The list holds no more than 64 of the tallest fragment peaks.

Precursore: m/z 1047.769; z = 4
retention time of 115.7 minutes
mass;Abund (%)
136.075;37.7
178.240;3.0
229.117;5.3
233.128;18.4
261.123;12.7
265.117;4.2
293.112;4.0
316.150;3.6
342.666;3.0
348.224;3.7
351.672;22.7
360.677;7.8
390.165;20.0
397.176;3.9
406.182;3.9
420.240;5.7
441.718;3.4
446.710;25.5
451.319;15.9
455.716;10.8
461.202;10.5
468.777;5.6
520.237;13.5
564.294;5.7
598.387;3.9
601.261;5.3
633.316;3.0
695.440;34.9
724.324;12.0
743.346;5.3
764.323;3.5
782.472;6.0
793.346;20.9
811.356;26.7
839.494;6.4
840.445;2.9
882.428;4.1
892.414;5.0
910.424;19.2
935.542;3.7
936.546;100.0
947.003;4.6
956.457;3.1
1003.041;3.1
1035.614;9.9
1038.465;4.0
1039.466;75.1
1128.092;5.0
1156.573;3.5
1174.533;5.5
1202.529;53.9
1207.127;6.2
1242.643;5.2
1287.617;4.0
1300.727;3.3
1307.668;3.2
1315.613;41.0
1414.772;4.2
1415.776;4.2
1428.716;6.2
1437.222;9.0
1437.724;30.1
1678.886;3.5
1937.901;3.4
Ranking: {"[TMTpro]-DGSC[Carbamidomethyl]SVEYIPYEAGTYSLNVTYGGHQVPGSPFK[TMTpro]": "secure"}
Matched intensity: 78%; Cleavages seen: 22 of 32; Protein match: Filamin-A (FLNA, P21333); Species: Homo sapiens; Measured neutral mass: 4187.047 Da; Order taken from the database: G2-S3, P10-E12, G14-T15, Y16-S17, L18-V20, T21-Y22, H25-Q26
Assignments: 136.075: Y immonium | 229.117: int(VE) | 233.128: int(PY-CO) | 261.123: int(PY) | 265.117: int(TY) | 293.112: int(EY) | 316.150: int(SVE) | 348.224: y3++ | 390.165: int(PYE) | 420.240: b1+ | 451.319: y1+ | 461.202: int(PYEA) | 468.777: y6++ | 564.294: b3+ | 598.387: y2+ | 695.440: y3+ | 724.324: b4+ | 782.472: y4+ | 793.346: b5-H2O+ | 811.356: b5+ | 839.494: y5+ | 882.428: a6+ | 892.414: b6-H2O+ | 910.424: b6+ | 936.546: y6+ | 1003.041: y16++ | 1035.614: y7+ | 1039.466: b7+ | 1128.092: y18++ | 1174.533: a8+ | 1202.529: b8+ | 1207.127: y20++ | 1242.643: y21++ | 1287.617: a9+ | 1300.727: y9+ | 1315.613: b9+ | 1414.772: y11+ | 1415.776: y11+ isotope | 1428.716: y24-NH3++ | 1437.222: y24++ | 1678.886: y13+

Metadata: Sample: Homo sapiens. Sample details: strain: GSC456; material: glioblastoma stem cells; health: glioblastoma; fraction: 04. Proteolytic enzyme: trypsin. Spectra from Orbitrap Fusion Lumos, fragmentation method HCD.